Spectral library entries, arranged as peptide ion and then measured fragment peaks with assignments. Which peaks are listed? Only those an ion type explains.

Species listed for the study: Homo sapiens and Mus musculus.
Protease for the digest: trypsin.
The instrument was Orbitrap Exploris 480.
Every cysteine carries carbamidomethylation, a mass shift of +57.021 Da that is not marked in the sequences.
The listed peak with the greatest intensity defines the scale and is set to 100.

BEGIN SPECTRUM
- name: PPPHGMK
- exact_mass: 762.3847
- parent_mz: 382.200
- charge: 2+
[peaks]
129.102  70 y1-H2O
130.086  39 y1-NH3
147.113  56 y1
167.118  16 a2
195.087  21 internal-HG
195.113  20 b2
215.115  10 b4²⁺
235.119  28 internal-PH
243.626  20 b5²⁺
278.153  8 y2
285.147  18 y5²⁺
292.141  14 internal-PHG
326.128  8 internal-HGM
333.673  52 y6²⁺
335.174  37 y3
389.193  17 internal-PPHG
423.181  14 internal-PHGM
454.223  9 y4-H2O
472.234  48 y4
486.244  15 b5
520.234  19 internal-PPHGM
569.287  82 y5
617.284  3 b6
666.340  100 y6
END SPECTRUM
Estimated confidence: very strong, 99%

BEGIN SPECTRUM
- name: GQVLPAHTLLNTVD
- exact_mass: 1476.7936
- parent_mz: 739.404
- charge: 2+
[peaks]
169.060  19 b2-NH3
173.128  13 internal-TV-CO
186.087  100 b2
198.087  10 internal-NT-H2O
201.123  13 internal-TV
213.159  5 internal-VL
216.097  9 internal-NT
228.134  5 internal-QV
233.113  9 y2
285.155  63 b3
306.156  5 internal-PAH
370.244  4 a4
398.239  6 b4
407.203  8 internal-PAHT
520.287  12 internal-PAHTL
633.371  18 internal-PAHTLL
703.389  3 b7
775.422  5 y7
804.434  9 b8
899.508  4 b9-H2O
917.519  11 b9
1030.601  12 b10
1063.545  4 y10-NH3
1080.567  8 y10
1144.644  9 b11
1227.680  10 b12-H2O
1245.692  4 b12
END SPECTRUM
Estimated confidence: very strong, 99%

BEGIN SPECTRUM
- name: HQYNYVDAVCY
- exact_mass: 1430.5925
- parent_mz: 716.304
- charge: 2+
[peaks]
133.043  94 imm. C(cam)
136.075  55 imm. Y
182.081  24 y1
249.097  12 b2-NH3
266.124  38 b2
324.101  42 y2-H2O
342.111  100 y2
353.650  8 b5²⁺
403.184  8 b6²⁺
411.177  9 b3-H2O
429.184  9 b3
543.229  27 b4
678.300  12 a5
706.293  62 b5
777.365  7 a6
805.361  18 b6
920.386  52 b7
974.399  13 b8-NH3
991.424  62 b8
1062.500  7 a9
1090.491  21 b9
END SPECTRUM
Estimated confidence: very strong, 99%